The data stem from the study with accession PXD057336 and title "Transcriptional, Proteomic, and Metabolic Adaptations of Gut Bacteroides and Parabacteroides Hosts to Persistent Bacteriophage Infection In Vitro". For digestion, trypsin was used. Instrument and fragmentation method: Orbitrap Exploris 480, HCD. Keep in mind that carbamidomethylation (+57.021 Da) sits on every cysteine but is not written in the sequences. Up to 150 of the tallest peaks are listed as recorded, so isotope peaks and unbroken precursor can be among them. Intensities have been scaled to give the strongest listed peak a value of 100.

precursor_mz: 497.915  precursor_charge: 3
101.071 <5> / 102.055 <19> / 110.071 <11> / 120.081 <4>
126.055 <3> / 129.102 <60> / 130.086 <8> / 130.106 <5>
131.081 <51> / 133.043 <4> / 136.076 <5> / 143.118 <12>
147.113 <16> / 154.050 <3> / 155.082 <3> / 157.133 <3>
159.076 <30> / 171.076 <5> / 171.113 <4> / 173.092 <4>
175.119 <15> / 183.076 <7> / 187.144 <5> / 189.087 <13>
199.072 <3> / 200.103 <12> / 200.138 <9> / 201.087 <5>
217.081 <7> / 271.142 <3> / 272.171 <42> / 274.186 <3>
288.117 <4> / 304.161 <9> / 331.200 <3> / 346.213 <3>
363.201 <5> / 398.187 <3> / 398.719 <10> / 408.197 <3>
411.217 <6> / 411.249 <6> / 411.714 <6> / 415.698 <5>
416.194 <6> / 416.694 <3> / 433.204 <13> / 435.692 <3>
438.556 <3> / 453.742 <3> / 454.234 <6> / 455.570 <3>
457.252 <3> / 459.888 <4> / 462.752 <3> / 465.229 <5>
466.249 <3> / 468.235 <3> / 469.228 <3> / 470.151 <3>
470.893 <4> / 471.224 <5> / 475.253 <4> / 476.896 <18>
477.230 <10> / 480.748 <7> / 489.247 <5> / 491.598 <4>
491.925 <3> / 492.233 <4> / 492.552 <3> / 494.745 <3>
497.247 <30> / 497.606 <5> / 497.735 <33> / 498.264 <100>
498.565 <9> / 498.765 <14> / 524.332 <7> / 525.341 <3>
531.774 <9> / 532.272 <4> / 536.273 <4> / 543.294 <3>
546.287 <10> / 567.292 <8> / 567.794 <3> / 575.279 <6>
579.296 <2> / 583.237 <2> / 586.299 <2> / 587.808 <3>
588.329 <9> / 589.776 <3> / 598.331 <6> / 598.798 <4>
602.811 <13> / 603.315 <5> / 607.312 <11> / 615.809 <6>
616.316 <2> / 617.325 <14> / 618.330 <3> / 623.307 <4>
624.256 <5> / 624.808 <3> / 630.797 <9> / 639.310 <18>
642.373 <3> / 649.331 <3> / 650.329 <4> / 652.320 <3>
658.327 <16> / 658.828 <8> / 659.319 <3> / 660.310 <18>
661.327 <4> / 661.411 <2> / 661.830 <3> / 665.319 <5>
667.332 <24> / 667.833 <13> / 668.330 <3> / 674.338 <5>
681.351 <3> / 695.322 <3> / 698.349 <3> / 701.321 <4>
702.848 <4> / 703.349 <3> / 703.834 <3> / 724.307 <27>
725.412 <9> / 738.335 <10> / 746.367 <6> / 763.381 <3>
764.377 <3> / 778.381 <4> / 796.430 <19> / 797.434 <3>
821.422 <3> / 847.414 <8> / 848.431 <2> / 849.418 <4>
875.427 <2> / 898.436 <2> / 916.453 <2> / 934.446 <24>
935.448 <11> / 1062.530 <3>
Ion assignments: 102.055 (immonium E) | 131.081 (a(2)) | 159.076 (b(2)) | 175.119 (y(1)) | 288.117 (b(3)) | 304.161 (y(2)) | 415.698 (y(7)-NH3++) | 433.204 (y(3)) | 492.233 (p-NH3+++) | 531.774 (y(9)++) | 532.272 (y(9)++ 13C) | 546.287 (y(4)) | 567.292 (y(10)++) | 567.794 (y(10)++ 13C) | 602.811 (y(11)++) | 603.315 (y(11)++ 13C) | 617.325 (y(5)) | 618.330 (y(5) 13C) | 658.327 (y(12)-H2O++) | 658.828 (y(12)-H2O++ 13C) | 667.332 (y(12)++) | 667.833 (y(12)++ 13C) | 668.330 (y(12)++ 13C2) | 702.848 (y(13)++) | 703.349 (y(13)++ 13C) | 746.367 (b(8)) | 847.414 (y(7)) | 934.446 (y(8)) | 935.448 (y(8) 13C)
Top hit: SAEAAKSTEALEER (99%)
Modifications: none
Elemental formula: C60H102N18O26
Calculated monoisotopic mass: 1490.7213 Da
Backbone bonds with an ion: 13 of 13
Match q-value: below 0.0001
Source protein: C4-type zinc ribbon domain-containing protein (DWX27_05380, A0A3E4I7M2)
Location: 135-148
Taxon: Bacteroides intestinalis
Order not fixed by the main ion series: none
Further peaks fit a co-eluting peptide: AQAHIEAGAK, charge 2, m/z 498.27; its peaks: 147.113 (y(1)) | 200.103 (b(2)) | 271.142 (b(3)) | 408.197 (b(4)) | 475.253 (y(5)) | 650.329 (b(6)) | 778.381 (b(8)) | 796.430 (y(8)) | 849.418 (b(9))